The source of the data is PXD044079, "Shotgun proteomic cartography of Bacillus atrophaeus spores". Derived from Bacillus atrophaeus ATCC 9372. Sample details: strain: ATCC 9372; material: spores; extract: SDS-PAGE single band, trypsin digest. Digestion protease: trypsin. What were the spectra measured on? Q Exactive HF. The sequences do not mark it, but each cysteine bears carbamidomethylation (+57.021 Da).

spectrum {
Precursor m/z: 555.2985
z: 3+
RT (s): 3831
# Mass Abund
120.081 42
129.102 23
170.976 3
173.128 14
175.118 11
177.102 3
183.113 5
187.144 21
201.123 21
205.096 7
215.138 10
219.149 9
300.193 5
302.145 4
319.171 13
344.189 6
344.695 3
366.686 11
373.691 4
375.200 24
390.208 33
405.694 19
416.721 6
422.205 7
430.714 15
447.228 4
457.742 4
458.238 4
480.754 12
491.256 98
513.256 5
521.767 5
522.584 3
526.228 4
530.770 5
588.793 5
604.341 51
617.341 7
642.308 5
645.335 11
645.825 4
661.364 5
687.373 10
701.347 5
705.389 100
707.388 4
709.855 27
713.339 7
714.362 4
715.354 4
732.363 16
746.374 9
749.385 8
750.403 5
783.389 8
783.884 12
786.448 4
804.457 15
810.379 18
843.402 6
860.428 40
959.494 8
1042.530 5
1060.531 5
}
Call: FGLKGNDQVTLTASGR
Confidence: 99%
Chemical formula: C71H118N22O24
Theoretical neutral mass: 1662.8689 Da
Error: +2.8 ppm
Share of listed intensity explained: 70%
Cleavages seen: 10 of 15
From protein: Bifunctional cytochrome P450/NADPH--P450 reductase (BATR1942_01195, A0ABN3Z921)
Protein positions: 730-745
Protein's organism: Bacillus atrophaeus
Order not fixed by the main ion series: F1-G2, L3-N6, S14-G15
Annotation: {"175.118": "y1", "319.171": "y3", "390.208": "y4", "491.256": "y5", "604.341": "y6", "705.389": "y7", "804.457": "y8", "205.096": "b2", "617.341": "b6", "732.363": "b7", "366.686": "b7^2", "860.428": "b8", "430.714": "b8^2", "959.494": "b9", "1060.531": "b10", "530.770": "b10^2", "302.145": "y3-NH3", "687.373": "y7-H2O", "344.189": "y7-H2O^2", "786.448": "y8-H2O", "750.403": "y15-NH3^2", "714.362": "b7-H2O", "843.402": "b8-NH3", "422.205": "b8-NH3^2", "1042.530": "b10-H2O", "521.767": "b10-H2O^2", "177.102": "a2", "173.128": "int. VT-CO", "183.113": "int. VT-H2O", "187.144": "int. TL-CO", "201.123": "int. VT", "215.138": "int. TL", "120.081": "immonium F"}